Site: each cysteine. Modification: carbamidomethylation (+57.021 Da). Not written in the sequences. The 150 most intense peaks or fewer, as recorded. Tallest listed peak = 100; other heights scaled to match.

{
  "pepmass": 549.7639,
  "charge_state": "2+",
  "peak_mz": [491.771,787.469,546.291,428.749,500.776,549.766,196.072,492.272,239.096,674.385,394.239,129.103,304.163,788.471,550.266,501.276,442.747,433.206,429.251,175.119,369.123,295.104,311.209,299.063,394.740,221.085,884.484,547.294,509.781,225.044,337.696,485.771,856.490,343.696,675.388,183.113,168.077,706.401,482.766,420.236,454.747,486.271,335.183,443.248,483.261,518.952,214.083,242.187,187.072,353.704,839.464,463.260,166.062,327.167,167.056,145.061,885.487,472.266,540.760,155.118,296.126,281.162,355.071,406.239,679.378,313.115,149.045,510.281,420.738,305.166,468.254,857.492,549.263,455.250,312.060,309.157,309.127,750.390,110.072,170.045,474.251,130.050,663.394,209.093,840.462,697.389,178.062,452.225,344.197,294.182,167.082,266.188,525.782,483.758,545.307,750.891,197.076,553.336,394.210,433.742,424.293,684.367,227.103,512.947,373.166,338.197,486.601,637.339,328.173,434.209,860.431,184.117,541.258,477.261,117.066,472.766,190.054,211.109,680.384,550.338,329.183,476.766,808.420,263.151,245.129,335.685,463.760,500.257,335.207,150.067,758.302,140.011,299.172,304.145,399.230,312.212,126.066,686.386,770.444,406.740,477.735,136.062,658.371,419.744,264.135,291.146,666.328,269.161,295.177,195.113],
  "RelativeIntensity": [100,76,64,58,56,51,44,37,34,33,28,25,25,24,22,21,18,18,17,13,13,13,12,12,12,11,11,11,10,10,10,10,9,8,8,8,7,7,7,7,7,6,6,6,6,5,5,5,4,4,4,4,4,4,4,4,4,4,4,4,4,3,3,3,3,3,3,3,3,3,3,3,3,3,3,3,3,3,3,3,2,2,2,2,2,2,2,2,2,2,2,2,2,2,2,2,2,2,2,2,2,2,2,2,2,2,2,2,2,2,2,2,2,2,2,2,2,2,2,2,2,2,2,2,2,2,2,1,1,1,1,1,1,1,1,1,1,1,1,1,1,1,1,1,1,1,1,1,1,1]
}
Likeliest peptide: GSS(ph)LKIEER (confidence 99%)
Modifications: phosphorylation on S3; Chemical formula: C42H76N13O19P; Precursor error: +1.3 ppm; Intensity explained: 49%; Backbone bonds with an ion: 7 of 8; Precursor neutral mass: 1097.513 Da
Assigned peaks: y6+ 787.469, y4+ 546.291, y7-H3PO4++ 428.749, precursor-H3PO4++ 500.776, precursor++ 549.766, y5+ 674.385, y6++ 394.239, y2+ 304.163, y6+ isotope 788.471, precursor++ isotope 550.266, precursor-H3PO4++ isotope 501.276, y3+ 433.206, y7-H3PO4++ isotope 429.251, y1+ 175.119, y6++ isotope 394.740, y4+ isotope 547.294, y5++ 337.696, y7-H3PO4+ 856.490, y5+ isotope 675.388, b3-H3PO4+ 214.083, internal LK 242.187, b4-H3PO4+ 327.167, b2+ 145.061, y8-H3PO4++ 472.266, precursor-H2O++ 540.760, y2+ isotope 305.166, y7-H3PO4+ isotope 857.492, b3+ 312.060, b7-H3PO4+ 697.389, y5++ isotope 338.197, b4-H3PO4+ isotope 328.173, y3+ isotope 434.209, precursor-H2O++ isotope 541.258, a2+ 117.066, y8-H3PO4++ isotope 472.766, y5-NH3++ 329.183, y6-NH3+ 770.444, y7++ 477.735, b6+ 666.328

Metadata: The study covers Saccharomyces cerevisiae and Homo sapiens. Analysis was carried out on Orbitrap Fusion Lumos.